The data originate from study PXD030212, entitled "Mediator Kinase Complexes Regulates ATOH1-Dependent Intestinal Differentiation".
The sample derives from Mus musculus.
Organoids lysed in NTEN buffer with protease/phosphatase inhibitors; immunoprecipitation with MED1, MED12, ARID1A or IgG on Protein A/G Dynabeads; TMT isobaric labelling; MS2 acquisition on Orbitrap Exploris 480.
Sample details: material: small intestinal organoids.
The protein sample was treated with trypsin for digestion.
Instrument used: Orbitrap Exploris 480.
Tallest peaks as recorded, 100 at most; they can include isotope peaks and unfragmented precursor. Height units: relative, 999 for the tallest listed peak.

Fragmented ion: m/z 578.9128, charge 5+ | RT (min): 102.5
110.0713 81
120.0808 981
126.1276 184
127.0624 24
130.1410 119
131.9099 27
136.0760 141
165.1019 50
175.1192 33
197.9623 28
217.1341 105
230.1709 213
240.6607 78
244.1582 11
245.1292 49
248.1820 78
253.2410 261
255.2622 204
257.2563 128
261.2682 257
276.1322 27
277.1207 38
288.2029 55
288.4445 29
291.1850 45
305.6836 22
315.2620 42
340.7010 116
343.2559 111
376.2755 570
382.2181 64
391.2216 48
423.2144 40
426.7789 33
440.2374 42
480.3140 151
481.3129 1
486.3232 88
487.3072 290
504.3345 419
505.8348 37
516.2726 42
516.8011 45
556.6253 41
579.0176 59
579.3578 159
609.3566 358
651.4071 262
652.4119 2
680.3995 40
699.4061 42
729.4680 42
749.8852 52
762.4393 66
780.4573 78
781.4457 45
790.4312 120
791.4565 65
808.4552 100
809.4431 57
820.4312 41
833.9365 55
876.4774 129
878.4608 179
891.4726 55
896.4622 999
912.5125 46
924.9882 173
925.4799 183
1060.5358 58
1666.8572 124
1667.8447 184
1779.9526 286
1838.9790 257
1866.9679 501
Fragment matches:
110.0713 → imm. H
120.0808 → imm. F
126.1276 → reporter
130.1410 → reporter
136.0760 → imm. Y
217.1341 → internal-PF-CO
230.1709 → whole tag
240.6607 → b2^2
244.1582 → y2-NH3^2
245.1292 → internal-PF
276.1322 → internal-FQ
277.1207 → internal-FE
315.2620 → a1
340.7010 → b4^2
343.2559 → b1
376.2755 → y1
382.2181 → b5-H2O^2
391.2216 → b5^2
480.3140 → b2
481.3129 → b2+i
486.3232 → y2-H2O
487.3072 → y2-NH3
504.3345 → y2
609.3566 → b3
651.4071 → y3
652.4119 → y3+i
680.3995 → b4
749.8852 → b10^2
762.4393 → y4-H2O
780.4573 → y4
781.4457 → b5
833.9365 → b12^2
878.4608 → b6-H2O
896.4622 → b6
924.9882 → b14-H2O^2
1666.8572 → b12
1779.9526 → b13
1838.9790 → a14
1866.9679 → b14
Proposed peptides:
  [TMT6plex]-LHEATDYPWRPALSPFEFQK[TMT6plex] (confidence 99%)
Cleavages seen: 14 of 19 | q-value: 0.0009 | Source protein: Laminin subunit gamma-1 (Lamc1, P02468) | Taxon: Mus musculus | Residues the ladder does not order: Y7-R10, P11-A12, P15-F16